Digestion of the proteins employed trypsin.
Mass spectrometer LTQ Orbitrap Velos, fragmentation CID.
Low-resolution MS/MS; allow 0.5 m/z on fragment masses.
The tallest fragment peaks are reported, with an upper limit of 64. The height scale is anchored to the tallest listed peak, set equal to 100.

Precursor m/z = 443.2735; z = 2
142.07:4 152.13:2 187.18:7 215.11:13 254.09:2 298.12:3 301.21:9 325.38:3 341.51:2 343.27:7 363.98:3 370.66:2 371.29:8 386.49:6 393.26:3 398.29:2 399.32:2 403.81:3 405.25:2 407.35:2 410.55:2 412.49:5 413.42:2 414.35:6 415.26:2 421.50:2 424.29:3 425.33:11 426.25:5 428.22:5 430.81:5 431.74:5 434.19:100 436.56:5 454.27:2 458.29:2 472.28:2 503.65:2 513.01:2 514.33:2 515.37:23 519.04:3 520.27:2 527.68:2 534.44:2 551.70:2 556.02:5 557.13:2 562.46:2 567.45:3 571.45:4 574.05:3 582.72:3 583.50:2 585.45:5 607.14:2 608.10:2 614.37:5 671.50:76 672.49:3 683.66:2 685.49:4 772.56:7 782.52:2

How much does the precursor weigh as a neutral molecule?
884.532 Da, calculated as (m/z − 1.00728) × 2.

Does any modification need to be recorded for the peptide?
None.

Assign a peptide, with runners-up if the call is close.
LTGVTLPGK
Conf.: confident, 99%

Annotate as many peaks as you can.
301.21	y3
414.35	y4
515.37	y5
614.37	y6
671.50	y7
772.56	y8
215.11	b2
371.29	b4
472.28	b5
585.45	b6
454.27	b5-H2O
567.45	b6-H2O
434.19	precursor-H2O^2+
415.26	y4 M+1
672.49	y7 M+1